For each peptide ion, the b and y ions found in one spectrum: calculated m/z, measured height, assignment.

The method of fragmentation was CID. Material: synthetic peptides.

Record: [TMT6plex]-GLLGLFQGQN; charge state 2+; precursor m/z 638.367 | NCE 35
	261.119 50 y2
	287.192 20 b1
	318.141 190 y3
	400.276 160 b2
	446.199 480 y4
	513.360 380 b3
	570.381 70 b4
	593.268 639 y5
	683.465 999 b5
	706.352 40 y6
	763.373 240 y7
	830.534 829 b6
	876.457 120 y8
	958.592 579 b7
	989.541 10 y9
	1015.614 120 b8
	1143.672 100 b9

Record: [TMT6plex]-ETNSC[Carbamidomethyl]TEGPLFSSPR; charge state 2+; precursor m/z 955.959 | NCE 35
	272.172 10 y2
	359.213 190 b1
	446.236 70 y4
	460.260 70 b2
	545.780 40 y10^2
	574.303 140 b3
	593.304 110 y5
	661.335 90 b4
	706.388 20 y6
	803.441 170 y7
	821.366 130 b5
	860.462 999 y8
	922.414 160 b6
	989.505 130 y9
	1051.456 629 b7
	1090.553 190 y10
	1108.478 240 b8
	1205.531 20 b9
	1250.583 140 y11
	1318.615 150 b10
	1337.615 160 y12
	1451.658 130 y13
	1465.683 100 b11
	1552.715 280 b12
	1639.747 50 b13
	1736.800 40 b14

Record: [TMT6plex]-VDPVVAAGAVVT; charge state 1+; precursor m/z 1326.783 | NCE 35
	444.266 320 b2
	541.318 20 b3
	640.387 140 b4
	739.455 290 b5
	810.492 300 b6
	881.529 310 b7
	883.525 30 y10
	938.551 220 b8
	1009.588 659 b9
	1108.656 989 b10
	1207.725 999 b11

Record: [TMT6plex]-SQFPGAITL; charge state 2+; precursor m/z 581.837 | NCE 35
	233.150 444 y2
	346.234 89 y3
	417.271 67 y4
	445.261 67 b2
	571.345 444 y6
	592.329 533 b3
	718.413 22 y7
	817.441 311 b6
	930.525 999 b7

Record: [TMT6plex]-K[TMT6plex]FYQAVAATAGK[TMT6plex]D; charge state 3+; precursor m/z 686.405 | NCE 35
	294.218 20 b1^2
	367.752 30 b2^2
	449.284 60 b3^2
	491.303 70 y2
	513.313 270 b4^2
	548.324 999 y3
	587.428 60 b1
	598.366 679 b6^2
	619.361 370 y4
	633.884 699 b7^2
	669.403 270 b8^2
	719.927 230 b9^2
	720.409 629 y5
	734.497 20 b2
	755.445 120 b10^2
	783.956 60 b11^2
	791.446 330 y6
	862.483 390 y7
	897.560 30 b3
	961.552 90 y8
	962.585 30 b12^2
	1025.618 20 b4
	1032.589 50 y9
	1096.656 40 b5
	1160.647 10 y10
	1195.724 30 b6
	1266.761 20 b7
	1337.798 10 b8

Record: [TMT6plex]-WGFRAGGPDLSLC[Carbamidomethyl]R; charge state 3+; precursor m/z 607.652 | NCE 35
	175.119 10 y1
	335.150 10 y2
	388.724 100 b4^2
	416.250 50 b1
	424.242 20 b5^2
	430.718 80 y7^2
	448.234 40 y3
	452.753 30 b6^2
	459.229 20 y8^2
	473.271 70 b2
	481.264 60 b7^2
	523.258 10 y10^2
	529.790 10 b8^2
	535.266 130 y4
	587.304 999 b9^2
	601.309 150 y11^2
	620.339 40 b3
	643.846 90 b10^2
	648.350 579 y5
	674.843 20 y12^2
	687.362 190 b11^2
	703.354 80 y13^2
	743.904 200 b12^2
	763.377 40 y6
	776.440 10 b4
	823.919 150 b13^2
	860.429 70 y7
	917.451 30 y8
	974.472 30 y9
	1045.510 40 y10

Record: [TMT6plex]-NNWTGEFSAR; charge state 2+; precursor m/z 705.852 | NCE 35
	246.156 10 y2
	333.188 40 y3
	333.664 30 y6^2
	344.213 220 b1
	384.188 10 y7^2
	458.256 380 b2
	480.257 789 y4
	534.249 10 y9^2
	609.299 50 y5
	644.335 290 b3
	666.321 290 y6
	745.383 280 b4
	767.368 270 y7
	802.405 110 b5
	931.447 999 b6
	953.448 300 y8
	1067.490 330 y9
	1078.516 250 b7
	1165.548 140 b8
	1236.585 250 b9

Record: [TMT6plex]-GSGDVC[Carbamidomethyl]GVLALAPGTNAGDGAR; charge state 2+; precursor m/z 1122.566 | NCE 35
	374.224 20 b2
	431.245 40 b3
	475.226 20 y5
	546.272 500 b4
	585.797 20 y13^2
	645.341 80 b5
	660.306 30 y7
	761.354 40 y8
	800.399 20 y17^2
	805.371 100 b6
	818.375 70 y9
	862.393 110 b7
	907.447 10 y19^2
	915.428 999 y10
	961.461 330 b8
	979.473 20 y21^2
	986.465 509 y11
	1074.545 330 b9
	1099.549 240 y12
	1145.582 390 b10
	1170.586 240 y13
	1258.666 579 b11
	1283.670 230 y14
	1329.703 819 b12
	1382.739 30 y15
	1426.756 40 b13
	1439.760 140 y16
	1584.825 10 b15
	1599.791 100 y17
	1698.859 300 y18
	1769.905 50 b17
	1941.954 310 b19
	1957.940 10 y21

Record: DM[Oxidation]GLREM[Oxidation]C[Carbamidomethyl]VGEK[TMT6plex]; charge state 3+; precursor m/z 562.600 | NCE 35
	263.070 56 b2
	320.091 22 b3
	331.208 34 y4^2
	359.663 11 b6^2
	376.276 786 y1
	411.223 56 y5^2
	433.175 123 b4
	484.741 101 y6^2
	505.318 236 y2
	513.196 359 b8^2
	549.262 999 y7^2
	589.276 90 b5
	591.241 202 b10^2
	627.313 202 y8^2
	655.762 292 b11^2
	661.408 112 y4
	683.855 34 y9^2
	712.365 460 y10^2
	718.319 34 b6
	821.439 22 y5
	865.354 56 b7
	1025.385 22 b8

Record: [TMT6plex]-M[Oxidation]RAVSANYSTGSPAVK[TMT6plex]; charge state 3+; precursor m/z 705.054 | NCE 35
	322.221 217 y4^2
	376.276 217 y1
	475.344 217 y2
	488.287 87 y8^2
	546.381 130 y3
	569.797 87 b8^2
	613.313 217 b9^2
	643.434 999 y4
	663.837 217 b10^2
	692.348 174 b11^2
	730.466 130 y5
	735.864 565 b12^2
	787.488 261 y6
	819.909 87 b14^2
	869.443 130 b15^2
	888.535 130 y7
	975.567 87 y8
	1470.721 87 b12

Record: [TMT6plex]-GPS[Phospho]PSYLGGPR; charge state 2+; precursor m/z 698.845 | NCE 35
	287.192 50 b1
	329.193 20 y3
	386.215 40 y4
	499.299 60 y5
	551.243 90 b3
	662.362 50 y6
	846.447 999 y8
	898.391 10 b6
	1011.475 30 b7
	1013.445 30 y9
	1068.496 20 b8
	1110.498 20 y10
	1125.518 20 b9
	1222.571 10 b10

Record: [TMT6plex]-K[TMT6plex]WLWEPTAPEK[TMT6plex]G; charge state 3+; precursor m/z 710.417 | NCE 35
	294.218 30 b1^2
	330.200 60 y4^2
	365.718 20 y5^2
	387.257 120 b2^2
	433.297 130 y2
	443.799 340 b3^2
	464.769 110 y7^2
	529.290 10 y8^2
	536.839 230 b4^2
	562.340 50 y3
	587.428 310 b1
	601.360 999 b5^2
	649.887 170 b6^2
	659.393 819 y4
	678.872 60 y10^2
	700.411 90 b7^2
	730.430 170 y5
	735.929 400 b8^2
	771.911 10 y11^2
	773.507 30 b2
	831.477 80 y6
	848.977 60 b10^2
	886.591 80 b3
	928.530 659 y7
	1057.573 70 y8
	1072.671 60 b4
	1201.713 190 b5
	1243.652 60 y9
	1470.851 20 b8

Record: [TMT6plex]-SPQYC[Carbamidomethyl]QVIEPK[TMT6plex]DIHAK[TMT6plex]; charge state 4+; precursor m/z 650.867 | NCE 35
	292.690 90 y3^2
	317.202 20 b1
	349.232 200 y4^2
	376.276 70 y1
	422.936 140 y7^3
	447.313 240 y2
	465.950 40 y8^3
	503.645 70 y9^3
	536.668 70 y10^3
	542.314 270 b3
	579.354 40 y11^3
	584.372 110 y3
	585.374 120 y6^2
	632.697 120 y12^3
	633.900 639 y7^2
	687.052 40 y13^3
	697.456 50 y4
	698.422 340 y8^2
	705.377 250 b4
	718.719 140 b14^3
	729.738 80 y14^3
	742.398 50 b15^3
	754.964 999 y9^2
	762.089 50 y15^3
	804.498 340 y10^2
	812.483 40 y5
	865.408 60 b5
	868.527 160 y11^2
	948.542 50 y12^2
	952.503 529 b12^2
	993.466 130 b6
	1009.045 70 b13^2
	1092.535 70 b7
	1094.103 10 y14^2
	1205.619 20 b8
	1334.661 30 b9

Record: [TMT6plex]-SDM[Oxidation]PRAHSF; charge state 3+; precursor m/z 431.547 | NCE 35
	166.086 195 y1
	253.118 434 y2
	317.202 174 b1
	357.688 65 y6^2
	390.177 109 y3
	416.713 261 b5^2
	432.229 87 b2
	452.231 65 b6^2
	488.719 195 y8^2
	520.761 999 b7^2
	564.277 739 b8^2
	579.265 22 b3